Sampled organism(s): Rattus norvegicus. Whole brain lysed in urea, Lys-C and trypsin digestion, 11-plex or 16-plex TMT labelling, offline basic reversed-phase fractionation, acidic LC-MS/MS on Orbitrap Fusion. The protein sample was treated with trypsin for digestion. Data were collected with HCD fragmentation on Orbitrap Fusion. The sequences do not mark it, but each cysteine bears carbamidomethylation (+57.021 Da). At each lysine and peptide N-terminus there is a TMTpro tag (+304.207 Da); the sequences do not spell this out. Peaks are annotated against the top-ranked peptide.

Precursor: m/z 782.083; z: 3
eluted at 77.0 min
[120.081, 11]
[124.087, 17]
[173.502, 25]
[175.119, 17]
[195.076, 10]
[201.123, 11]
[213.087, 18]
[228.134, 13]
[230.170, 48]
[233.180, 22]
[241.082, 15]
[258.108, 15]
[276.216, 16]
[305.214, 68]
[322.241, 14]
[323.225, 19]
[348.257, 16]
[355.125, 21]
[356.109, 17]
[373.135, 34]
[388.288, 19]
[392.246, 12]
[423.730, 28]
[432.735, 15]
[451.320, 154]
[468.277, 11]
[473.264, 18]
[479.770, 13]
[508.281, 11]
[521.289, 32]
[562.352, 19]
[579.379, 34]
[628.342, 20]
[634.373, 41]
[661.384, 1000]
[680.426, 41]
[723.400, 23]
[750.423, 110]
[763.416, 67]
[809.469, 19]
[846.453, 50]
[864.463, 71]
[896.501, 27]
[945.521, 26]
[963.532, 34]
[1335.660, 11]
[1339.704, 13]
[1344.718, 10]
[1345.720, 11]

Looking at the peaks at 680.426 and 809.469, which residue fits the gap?
The two peaks differ by 129.043; this matches glutamate (E), residue mass 129.043.

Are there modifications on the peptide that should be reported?
No.

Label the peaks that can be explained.
451.320: y1 +K, 579.379: y2 +Q, 680.426: y3 +T, 809.469: y4 +E, 896.501: y5 +S, 392.246: b1 +S, 521.289: b2 +E, 634.373: b3 +L, 763.416: b4 +E, 864.463: b5 +T, 963.532: b6 +V, 1335.660: b9 +QED, 562.352: y2-NH3, 846.453: b5-H2O, 945.521: b6-H2O, 355.125: int(QED-H2O), 373.135: int(QED), 305.214: whole tag

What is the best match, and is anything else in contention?
SELETVQEDLSETQK
Certainty: 0.99
Also possible: n/a

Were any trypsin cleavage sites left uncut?
No missed cleavages.